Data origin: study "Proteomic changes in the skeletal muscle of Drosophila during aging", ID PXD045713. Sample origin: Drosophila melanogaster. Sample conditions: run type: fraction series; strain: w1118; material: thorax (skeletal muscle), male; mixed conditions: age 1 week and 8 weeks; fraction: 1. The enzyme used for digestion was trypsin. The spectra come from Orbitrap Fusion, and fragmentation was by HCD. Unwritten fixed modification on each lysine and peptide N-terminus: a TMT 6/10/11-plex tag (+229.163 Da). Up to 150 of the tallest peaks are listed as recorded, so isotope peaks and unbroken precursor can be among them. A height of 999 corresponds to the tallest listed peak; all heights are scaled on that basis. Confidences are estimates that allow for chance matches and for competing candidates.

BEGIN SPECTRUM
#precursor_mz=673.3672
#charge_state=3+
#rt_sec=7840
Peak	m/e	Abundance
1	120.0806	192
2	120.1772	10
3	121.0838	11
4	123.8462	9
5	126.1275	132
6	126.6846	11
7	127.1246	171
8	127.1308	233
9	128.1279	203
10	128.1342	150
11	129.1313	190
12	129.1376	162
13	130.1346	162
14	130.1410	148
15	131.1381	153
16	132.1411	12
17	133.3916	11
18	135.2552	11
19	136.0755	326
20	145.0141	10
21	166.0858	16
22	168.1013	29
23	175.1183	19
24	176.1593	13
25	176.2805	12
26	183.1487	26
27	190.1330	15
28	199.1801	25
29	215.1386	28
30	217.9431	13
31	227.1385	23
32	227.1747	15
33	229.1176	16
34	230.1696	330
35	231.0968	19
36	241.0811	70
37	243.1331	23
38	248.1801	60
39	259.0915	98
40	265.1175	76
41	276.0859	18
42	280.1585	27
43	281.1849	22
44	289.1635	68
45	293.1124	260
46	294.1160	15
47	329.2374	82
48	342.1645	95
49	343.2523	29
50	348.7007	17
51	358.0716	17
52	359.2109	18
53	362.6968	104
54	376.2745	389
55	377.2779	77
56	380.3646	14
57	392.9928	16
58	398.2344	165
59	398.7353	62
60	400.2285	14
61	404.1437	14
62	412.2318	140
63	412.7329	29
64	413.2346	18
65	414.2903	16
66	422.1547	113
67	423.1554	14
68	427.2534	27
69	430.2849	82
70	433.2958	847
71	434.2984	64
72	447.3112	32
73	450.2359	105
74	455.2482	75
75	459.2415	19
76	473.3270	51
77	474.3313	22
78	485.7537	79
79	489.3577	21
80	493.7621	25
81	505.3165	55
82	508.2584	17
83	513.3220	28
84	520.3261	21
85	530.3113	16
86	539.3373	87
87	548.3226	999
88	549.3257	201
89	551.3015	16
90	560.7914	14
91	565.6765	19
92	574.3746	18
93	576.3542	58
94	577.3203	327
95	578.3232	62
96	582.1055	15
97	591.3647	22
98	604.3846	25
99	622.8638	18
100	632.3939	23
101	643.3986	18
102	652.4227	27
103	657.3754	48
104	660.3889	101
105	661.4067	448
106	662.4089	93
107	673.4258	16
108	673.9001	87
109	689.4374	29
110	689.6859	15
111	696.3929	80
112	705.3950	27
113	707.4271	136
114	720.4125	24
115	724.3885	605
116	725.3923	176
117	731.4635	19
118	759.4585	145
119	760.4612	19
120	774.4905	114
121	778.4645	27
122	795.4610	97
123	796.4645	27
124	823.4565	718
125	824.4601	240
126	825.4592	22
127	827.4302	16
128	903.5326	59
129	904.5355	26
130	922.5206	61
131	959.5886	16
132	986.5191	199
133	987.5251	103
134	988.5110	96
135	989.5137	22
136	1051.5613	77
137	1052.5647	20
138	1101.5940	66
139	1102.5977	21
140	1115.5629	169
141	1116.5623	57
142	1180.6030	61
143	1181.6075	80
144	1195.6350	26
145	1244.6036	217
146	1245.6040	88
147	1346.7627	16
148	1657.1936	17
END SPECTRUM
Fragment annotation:
m/z 376.2745: y_1 +K
m/z 433.2958: y_2 +G
m/z 548.3226: y_3 +D
m/z 661.4067: y_4 +I
m/z 774.4905: y_5 +L
m/z 903.5326: y_6 +E
m/z 1195.6350: y_8 +YE
m/z 329.2374: b_1 +V
m/z 430.2849: b_2 +T
m/z 577.3203: b_3 +M(ox)
m/z 724.3885: b_4 +F
m/z 823.4565: b_5 +V
m/z 986.5191: b_6 +Y
m/z 1115.5629: b_7 +E
m/z 1244.6036: b_8 +E
m/z 530.3113: y_3-H2O
m/z 643.3986: y_4-H2O
m/z 513.3220: b_3-CH4SO
m/z 660.3889: b_4-CH4SO
m/z 759.4585: b_5-CH4SO
m/z 922.5206: b_6-CH4SO
m/z 1051.5613: b_7-CH4SO
m/z 1180.6030: b_8-CH4SO
m/z 696.3929: a_4
m/z 795.4610: a_5
m/z 199.1801: internal LI-CO
m/z 215.1386: internal EL-CO
m/z 227.1747: internal LI
m/z 229.1176: internal ID
m/z 231.0968: internal EE-CO
m/z 241.0811: internal EE-H2O
m/z 243.1331: internal EL
m/z 259.0915: internal EE
m/z 265.1175: internal YE-CO
m/z 293.1124: internal YE
m/z 404.1437: internal YEE-H2O
m/z 422.1547: internal YEE
m/z 120.0806: immonium F
m/z 136.0755: immonium Y
m/z 230.1696: tag ion
m/z 126.1275: reporter
m/z 127.1246: reporter
m/z 127.1308: reporter
m/z 128.1279: reporter
m/z 128.1342: reporter
m/z 129.1313: reporter
m/z 129.1376: reporter
m/z 130.1346: reporter
m/z 130.1410: reporter
m/z 131.1381: reporter
m/z 121.0838: immonium F iso1
m/z 132.1411: reporter iso1
m/z 294.1160: internal YE iso1
m/z 377.2779: y_1 iso1
m/z 423.1554: internal YEE iso1
m/z 434.2984: y_2 iso1
m/z 549.3257: y_3 iso1
m/z 578.3232: b_3 iso1
m/z 662.4089: y_4 iso1
m/z 725.3923: b_4 iso1
m/z 760.4612: b_5-CH4SO iso1
m/z 796.4645: a_5 iso1
m/z 824.4601: b_5 iso1
m/z 825.4592: b_5 iso2
m/z 904.5355: y_6 iso1
m/z 987.5251: b_6 iso1
m/z 1052.5647: b_7-CH4SO iso1
m/z 1116.5623: b_7 iso1
m/z 1181.6075: b_8-CH4SO iso1
m/z 1245.6040: b_8 iso1
Suggested sequence: VTM(ox)FVYEELIDGK - almost certain
Chemical formula: C87[13C]8H150N16[15N]2O27S; Cleavages seen: 12 of 12; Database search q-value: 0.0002; Source protein: Glycerol-3-phosphate dehydrogenase [NAD(+)], cytoplasmic (Gpdh1, P13706); Observed mass: 2017.080 Da; Residues whose order the peaks leave open: none